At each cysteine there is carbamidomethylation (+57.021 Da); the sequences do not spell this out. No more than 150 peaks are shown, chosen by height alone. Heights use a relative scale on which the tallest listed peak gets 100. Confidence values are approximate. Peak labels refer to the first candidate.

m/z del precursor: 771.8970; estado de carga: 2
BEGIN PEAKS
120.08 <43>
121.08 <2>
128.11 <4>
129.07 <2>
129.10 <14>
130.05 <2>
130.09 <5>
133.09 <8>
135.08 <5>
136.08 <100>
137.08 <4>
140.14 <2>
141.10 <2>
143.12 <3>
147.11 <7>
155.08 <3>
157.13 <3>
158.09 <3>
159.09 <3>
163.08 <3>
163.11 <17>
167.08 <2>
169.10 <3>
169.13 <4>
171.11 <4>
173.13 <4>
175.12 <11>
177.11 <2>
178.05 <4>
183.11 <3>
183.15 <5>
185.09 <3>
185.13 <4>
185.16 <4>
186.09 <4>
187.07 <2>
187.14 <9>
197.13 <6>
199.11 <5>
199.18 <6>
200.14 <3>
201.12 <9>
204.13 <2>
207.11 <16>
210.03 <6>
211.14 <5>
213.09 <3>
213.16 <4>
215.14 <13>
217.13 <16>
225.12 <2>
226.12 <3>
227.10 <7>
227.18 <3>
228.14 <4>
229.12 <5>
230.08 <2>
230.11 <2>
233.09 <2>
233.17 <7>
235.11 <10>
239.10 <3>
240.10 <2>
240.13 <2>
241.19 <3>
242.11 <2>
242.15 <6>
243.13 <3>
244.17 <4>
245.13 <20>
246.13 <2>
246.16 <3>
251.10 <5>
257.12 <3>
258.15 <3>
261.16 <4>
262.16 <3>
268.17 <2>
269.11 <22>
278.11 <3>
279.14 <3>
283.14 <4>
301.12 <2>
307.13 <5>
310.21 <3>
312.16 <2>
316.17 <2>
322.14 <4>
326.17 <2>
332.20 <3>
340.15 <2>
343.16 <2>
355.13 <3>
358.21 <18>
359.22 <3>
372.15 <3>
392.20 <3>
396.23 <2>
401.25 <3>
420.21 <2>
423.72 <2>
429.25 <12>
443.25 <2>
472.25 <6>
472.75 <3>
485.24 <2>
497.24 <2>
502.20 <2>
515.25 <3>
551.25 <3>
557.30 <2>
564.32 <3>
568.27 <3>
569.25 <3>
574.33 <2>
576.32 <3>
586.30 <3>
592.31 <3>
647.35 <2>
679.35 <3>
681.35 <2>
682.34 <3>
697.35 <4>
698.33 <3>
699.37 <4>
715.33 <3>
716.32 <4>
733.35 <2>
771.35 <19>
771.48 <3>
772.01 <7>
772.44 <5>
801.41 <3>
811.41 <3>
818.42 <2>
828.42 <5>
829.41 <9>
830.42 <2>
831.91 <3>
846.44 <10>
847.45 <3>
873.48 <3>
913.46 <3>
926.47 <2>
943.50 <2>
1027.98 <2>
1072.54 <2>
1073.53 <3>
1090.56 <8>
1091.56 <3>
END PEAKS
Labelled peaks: Y immonium at 136.08, F immonium at 120.08, y(2) at 269.11, internal-PFL at 358.21, b(2) at 215.14, internal-PFLA at 429.25, b(8) at 846.44, a(2) at 187.14, b(8)-17 at 829.41, b(10) at 1090.56, b(2)-18 at 197.13, b(8)-18 at 828.42, y(2)-18 at 251.10, y(6) at 697.35, Y immonium isotope at 137.08, y(3)-18 at 322.14, b(7) at 699.37, b(10)-17 at 1073.53, b(7)-17 at 682.34, internal-FPF at 392.20, internal-FLA at 332.20, b(10) isotope at 1091.56, b(3)-18 at 310.21, internal-NAA at 257.12, internal-DNAA at 372.15, internal-PFLAY at 592.31, y(6)-18 at 679.35, internal-PFL isotope at 359.22, b(8)-17 isotope at 830.42, internal-LDN at 343.16, b(5) at 557.30, F immonium isotope at 121.08, y(3) at 340.15, b(4) at 443.25, internal-DNA at 301.12, b(9) at 943.50, internal-AFP at 316.17, b(10)-18 at 1072.54
Peptide candidates:
1. LTLDNAAFPFLAYS	0.80

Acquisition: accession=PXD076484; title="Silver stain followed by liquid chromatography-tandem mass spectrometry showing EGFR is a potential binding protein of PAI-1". Origin (species): Homo sapiens. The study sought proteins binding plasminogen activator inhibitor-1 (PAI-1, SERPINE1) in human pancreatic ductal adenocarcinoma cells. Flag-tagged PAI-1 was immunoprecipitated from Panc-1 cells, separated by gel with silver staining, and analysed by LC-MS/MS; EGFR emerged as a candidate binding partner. Sample details: strain: Panc-1; material: pancreatic ductal adenocarcinoma cells; treatment: pull-down with bait Flag-PAI-1; extract: anti-Flag immunoprecipitate. Proteins were proteolysed with trypsin. Acquired on Q Exactive Plus with HCD.